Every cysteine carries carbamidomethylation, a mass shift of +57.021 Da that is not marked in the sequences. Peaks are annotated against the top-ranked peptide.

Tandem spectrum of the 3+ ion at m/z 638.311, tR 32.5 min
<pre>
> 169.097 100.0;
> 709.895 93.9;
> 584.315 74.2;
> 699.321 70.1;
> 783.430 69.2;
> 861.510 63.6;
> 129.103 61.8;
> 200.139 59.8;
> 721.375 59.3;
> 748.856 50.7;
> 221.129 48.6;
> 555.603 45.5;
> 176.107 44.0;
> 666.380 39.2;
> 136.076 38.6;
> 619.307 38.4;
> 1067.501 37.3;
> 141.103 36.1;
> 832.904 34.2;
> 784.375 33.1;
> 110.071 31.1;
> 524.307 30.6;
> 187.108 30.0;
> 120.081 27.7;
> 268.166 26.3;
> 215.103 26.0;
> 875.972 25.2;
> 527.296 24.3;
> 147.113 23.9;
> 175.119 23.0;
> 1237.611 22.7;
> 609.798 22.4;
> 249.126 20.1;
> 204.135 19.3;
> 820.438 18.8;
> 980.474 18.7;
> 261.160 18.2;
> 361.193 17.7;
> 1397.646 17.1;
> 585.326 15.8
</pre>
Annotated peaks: y1 (175.119) | y5 (527.296) | y6 (584.315) | y7 (721.375) | y7++ (361.193) | y8 (820.438) | y9 (980.474) | y10 (1067.501) | y12 (1237.611) | y12++ (619.307) | y13 (1397.646) | y13++ (699.321) | y14++ (748.856) | y15++ (784.375) | y16++ (832.904) | y16+++ (555.603) | b2 (249.126) | a2 (221.129) | PA-CO internal (141.103) | PA internal (169.097) | PAV internal (268.166) | imm H (110.071) | imm F (120.081)
Assignment: FTPAVCGLSCVHGPTGPR
Match probability: 99%
Mods: only the fixed ones | Intensity explained: 56% | Source protein: Latent-transforming growth factor beta-binding protein 4 (LTBP4, A0AAA9T4E5) | Observed mass: 1911.911 Da | Residues whose order the peaks leave open: F1-T2, G7-L8, P14-P17

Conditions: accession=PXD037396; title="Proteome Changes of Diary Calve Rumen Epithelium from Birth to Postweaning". Sample species: Bos taurus. Sample conditions: strain: Holstein; material: rumen epithelium. The peptides come from proteins digested with trypsin. Spectra from Q Exactive HF, fragmentation method HCD.